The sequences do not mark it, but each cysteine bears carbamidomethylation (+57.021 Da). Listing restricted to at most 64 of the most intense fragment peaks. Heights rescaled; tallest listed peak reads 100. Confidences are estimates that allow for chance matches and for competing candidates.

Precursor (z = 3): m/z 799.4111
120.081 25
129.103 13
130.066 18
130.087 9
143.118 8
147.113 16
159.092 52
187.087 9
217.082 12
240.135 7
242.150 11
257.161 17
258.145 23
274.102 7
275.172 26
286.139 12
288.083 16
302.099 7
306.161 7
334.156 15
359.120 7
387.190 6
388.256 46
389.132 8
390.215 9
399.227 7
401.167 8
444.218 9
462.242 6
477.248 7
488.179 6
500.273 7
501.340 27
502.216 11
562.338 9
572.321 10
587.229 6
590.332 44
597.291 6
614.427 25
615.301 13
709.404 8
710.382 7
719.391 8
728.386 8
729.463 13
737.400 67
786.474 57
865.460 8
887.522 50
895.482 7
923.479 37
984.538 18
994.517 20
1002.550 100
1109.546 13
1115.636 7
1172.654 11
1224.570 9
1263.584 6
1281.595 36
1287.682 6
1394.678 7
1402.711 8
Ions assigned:
147.113 y_1
275.172 y_2
388.256 y_3
501.340 y_4
614.427 y_5
786.474 y_7
887.522 y_8
1002.550 y_9
1115.636 y_10
1172.654 y_11
1287.682 y_12
1402.711 y_13
390.215 b_4
477.248 b_5
590.332 b_6
737.400 b_7
923.479 b_8
462.242 b_8^2+
994.517 b_9
1109.546 b_10
1224.570 b_11
1281.595 b_12
1394.678 b_13
129.103 y_1-18
130.087 y_1-17
257.161 y_2-18
258.145 y_2-17
984.538 y_9-18
572.321 b_6-18
719.391 b_7-18
1263.584 b_12-18
562.338 a_6
709.404 a_7
895.482 a_8
217.082 internal-DT
242.150 internal-LQ
274.102 internal-DTG
286.139 internal-DGL
288.083 internal-DDG
302.099 internal-ADD
306.161 internal-FW-28
334.156 internal-FW
359.120 internal-ADDG
387.190 internal-GLDT
389.132 internal-DTGD
399.227 internal-GDLL
401.167 internal-DDGL
488.179 internal-WADD
120.081 immonium F
159.092 immonium W
Proposed sequence: KGGFSIFWADDGLDTGDLLLQK
Est. probability: 0.99
Lower-ranked matches: nothing close
Elemental formula: C110H166N26O34 | Cleavages seen: 17 of 21 | Protein's organism: Homo sapiens | Precursor neutral mass: 2395.211 Da

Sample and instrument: The sample was sourced from Homo sapiens. Cleaved with trypsin. Fragmented using HCD.